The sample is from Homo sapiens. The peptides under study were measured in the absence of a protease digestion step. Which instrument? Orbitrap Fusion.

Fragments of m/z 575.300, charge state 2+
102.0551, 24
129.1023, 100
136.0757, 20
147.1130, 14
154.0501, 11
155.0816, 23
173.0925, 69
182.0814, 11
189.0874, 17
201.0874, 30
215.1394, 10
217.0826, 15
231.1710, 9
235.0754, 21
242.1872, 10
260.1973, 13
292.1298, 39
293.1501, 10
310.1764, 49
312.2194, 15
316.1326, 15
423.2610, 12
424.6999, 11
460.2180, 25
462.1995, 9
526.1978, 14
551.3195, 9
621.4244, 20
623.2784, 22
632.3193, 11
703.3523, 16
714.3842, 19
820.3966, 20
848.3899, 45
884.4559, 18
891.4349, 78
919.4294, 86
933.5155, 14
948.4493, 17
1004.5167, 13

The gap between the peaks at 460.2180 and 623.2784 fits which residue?
Difference 163.0604, in line with tyrosine (Y) (residue mass 163.0633).

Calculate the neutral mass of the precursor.
It is 1148.585 Da, since (m/z − 1.00728) × 2 gives that value.

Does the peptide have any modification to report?
None to report.

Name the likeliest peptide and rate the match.
SESRYPQALV (confident)

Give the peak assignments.
919.4294 b8; 891.4349 a8; 848.3899 b7; 460.2180 b4; 102.0551 Imm-E; 623.2784 b5; 136.0757 Imm-Y; 820.3966 a7; 189.0874 a2; 217.0826 b2; 933.5155 y8; 424.6999 b7²⁺; 231.1710 y2

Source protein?
MIT domain-containing protein 1 (MITD1, Q8WV92), residues 27 to 36.